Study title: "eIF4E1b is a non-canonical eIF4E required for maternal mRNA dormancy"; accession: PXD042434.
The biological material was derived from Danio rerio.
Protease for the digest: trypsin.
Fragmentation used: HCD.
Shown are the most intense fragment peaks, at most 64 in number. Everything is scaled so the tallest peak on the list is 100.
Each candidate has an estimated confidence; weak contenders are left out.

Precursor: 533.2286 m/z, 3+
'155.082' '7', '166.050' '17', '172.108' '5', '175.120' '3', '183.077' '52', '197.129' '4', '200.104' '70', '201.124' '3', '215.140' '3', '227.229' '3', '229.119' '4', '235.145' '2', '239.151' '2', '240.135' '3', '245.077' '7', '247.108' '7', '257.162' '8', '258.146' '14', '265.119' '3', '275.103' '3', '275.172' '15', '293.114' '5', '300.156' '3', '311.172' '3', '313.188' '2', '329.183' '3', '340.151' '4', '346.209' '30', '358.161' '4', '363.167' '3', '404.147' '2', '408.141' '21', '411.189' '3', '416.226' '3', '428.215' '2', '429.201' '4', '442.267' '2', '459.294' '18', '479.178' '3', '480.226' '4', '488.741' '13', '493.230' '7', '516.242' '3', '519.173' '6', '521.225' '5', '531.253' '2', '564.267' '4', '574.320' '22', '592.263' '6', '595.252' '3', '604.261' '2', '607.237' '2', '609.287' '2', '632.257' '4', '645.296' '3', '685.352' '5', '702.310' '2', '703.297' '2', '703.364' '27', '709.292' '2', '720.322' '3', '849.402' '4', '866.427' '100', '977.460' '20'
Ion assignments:
m/z 175.120: y1
m/z 480.226: y4
m/z 595.252: y5
m/z 709.292: y6
m/z 358.161: b3
m/z 416.226: y4-CH4SO
m/z 531.253: y5-CH4SO
m/z 645.296: y6-CH4SO
m/z 340.151: b3-H2O
m/z 215.140: a2
First choice: ELDEATETNDAM[Oxidation]SR [85%]; else ELDAETETNDAM[Oxidation]SR [5%]
These differ by one swap of neighbours.
PTMs: oxidation on M12
Elemental formula: C61H100N18O30S
Calculated mass: 1596.6573 Da
Error: +4.1 ppm
Matched intensity: 5%
Precursor neutral mass: 1596.664 Da
Residues whose order the peaks leave open: E1-D3, E4-T8, A11-S13
Likely also present: AQYEDIAQK, charge 2, m/z 533.27; its peaks: b2 200.104, y2 275.172, y3 346.209, b3 363.167, y4 459.294, y5 574.320, b5 607.237, y6 703.364, b6 720.322, y7 866.427